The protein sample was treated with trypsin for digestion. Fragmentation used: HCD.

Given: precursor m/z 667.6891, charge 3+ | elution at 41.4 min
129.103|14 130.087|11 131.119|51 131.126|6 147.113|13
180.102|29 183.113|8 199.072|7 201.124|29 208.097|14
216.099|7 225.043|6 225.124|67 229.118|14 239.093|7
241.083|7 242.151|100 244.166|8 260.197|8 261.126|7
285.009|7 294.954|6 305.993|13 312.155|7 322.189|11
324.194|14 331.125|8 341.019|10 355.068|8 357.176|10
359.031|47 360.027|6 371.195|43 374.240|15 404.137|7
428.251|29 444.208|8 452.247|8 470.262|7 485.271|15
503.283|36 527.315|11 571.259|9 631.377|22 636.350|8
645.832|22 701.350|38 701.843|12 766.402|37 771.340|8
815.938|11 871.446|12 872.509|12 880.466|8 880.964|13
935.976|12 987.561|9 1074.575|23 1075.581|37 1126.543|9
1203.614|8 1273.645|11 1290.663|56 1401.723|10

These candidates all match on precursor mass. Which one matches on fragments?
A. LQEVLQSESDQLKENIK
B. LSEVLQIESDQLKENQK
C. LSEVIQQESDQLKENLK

A = LQEVLQSESDQLKENIK.

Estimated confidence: high
Labelled peaks:
m/z 242.151: b2
m/z 225.124: b2-NH3
m/z 1290.663: y11
m/z 371.195: b3
m/z 701.350: y12-NH3++
m/z 766.402: y13++
m/z 503.283: y4
m/z 201.124: int(EV-CO)
m/z 428.251: y7-NH3++
m/z 1074.575: y9
m/z 631.377: y5
m/z 645.832: y11++
m/z 485.271: y4-H2O
m/z 374.240: y3
m/z 129.103: y1-H2O
m/z 229.118: int(EV)
m/z 880.964: y15++ isotope
m/z 147.113: y1
m/z 871.446: b15++
m/z 935.976: y16-NH3++
m/z 872.509: y7
m/z 130.087: y1-NH3
m/z 1273.645: y11-NH3
m/z 815.938: y14++
m/z 357.176: int(QEV)
m/z 987.561: y8
m/z 331.125: int(SDQ)
m/z 880.466: y15++
m/z 1203.614: y10
m/z 260.197: y2
m/z 452.247: b4-H2O
m/z 444.208: int(SDQL)
m/z 470.262: b4
m/z 216.099: int(QS)